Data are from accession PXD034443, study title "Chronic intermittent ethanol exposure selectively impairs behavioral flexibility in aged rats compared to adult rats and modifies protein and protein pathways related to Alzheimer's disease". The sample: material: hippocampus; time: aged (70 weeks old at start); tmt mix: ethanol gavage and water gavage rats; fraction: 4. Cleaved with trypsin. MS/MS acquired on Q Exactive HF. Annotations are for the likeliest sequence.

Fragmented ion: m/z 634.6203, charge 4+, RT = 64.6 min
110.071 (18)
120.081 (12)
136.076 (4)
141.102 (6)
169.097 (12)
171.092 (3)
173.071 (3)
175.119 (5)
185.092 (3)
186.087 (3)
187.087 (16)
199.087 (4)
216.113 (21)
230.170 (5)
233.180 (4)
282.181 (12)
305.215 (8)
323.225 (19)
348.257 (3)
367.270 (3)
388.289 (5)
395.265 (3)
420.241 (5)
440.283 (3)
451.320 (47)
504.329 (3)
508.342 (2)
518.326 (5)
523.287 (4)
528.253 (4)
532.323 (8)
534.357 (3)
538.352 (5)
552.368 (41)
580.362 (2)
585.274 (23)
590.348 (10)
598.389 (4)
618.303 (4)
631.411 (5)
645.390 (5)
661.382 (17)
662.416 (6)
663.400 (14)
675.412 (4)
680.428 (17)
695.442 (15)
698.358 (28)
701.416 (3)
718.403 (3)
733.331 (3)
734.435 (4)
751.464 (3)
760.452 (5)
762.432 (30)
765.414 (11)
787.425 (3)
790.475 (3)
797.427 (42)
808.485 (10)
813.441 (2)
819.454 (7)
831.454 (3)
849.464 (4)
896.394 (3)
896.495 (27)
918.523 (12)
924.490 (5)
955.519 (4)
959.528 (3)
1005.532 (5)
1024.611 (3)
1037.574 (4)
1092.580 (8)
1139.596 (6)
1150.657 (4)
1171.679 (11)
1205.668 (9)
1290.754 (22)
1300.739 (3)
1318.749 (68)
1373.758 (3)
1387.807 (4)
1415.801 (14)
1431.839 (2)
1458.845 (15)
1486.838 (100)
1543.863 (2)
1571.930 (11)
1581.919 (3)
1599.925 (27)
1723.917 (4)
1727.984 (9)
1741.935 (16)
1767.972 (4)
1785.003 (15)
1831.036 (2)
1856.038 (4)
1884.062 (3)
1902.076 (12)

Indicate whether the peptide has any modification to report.
Yes: a TMTpro tag on the N-terminus and a TMTpro tag on K18.

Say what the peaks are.
451.320 is y1, 552.368 is y2, 680.428 is y3, 751.464 is y4, 808.485 is y5, 1024.611 is b7, 1171.679 is b8, 1318.749 is b9, 1415.801 is b10, 1486.838 is b11, 1599.925 is b12, 1727.984 is b13, 1785.003 is b14, 1856.038 is b15, 534.357 is y2-H2O, 662.416 is y3-H2O, 663.400 is y3-NH3, 734.435 is y4-NH3, 790.475 is y5-H2O, 1300.739 is b9-H2O, 1581.919 is b12-H2O, 1767.972 is b14-NH3, 1290.754 is a9, 1387.807 is a10, 1458.845 is a11, 1571.930 is a12, 141.102 is int. PA-CO, 169.097 is int. PA, 186.087 is int. QG, 282.181 is int. PAL, 110.071 is imm. H, 120.081 is imm. F, 305.215 is intact tag

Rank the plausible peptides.
(+304.21)-PALLHSTFFPALQGAQTK(+304.21)
ID confidence: confident, 99%

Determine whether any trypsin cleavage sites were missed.
It has none.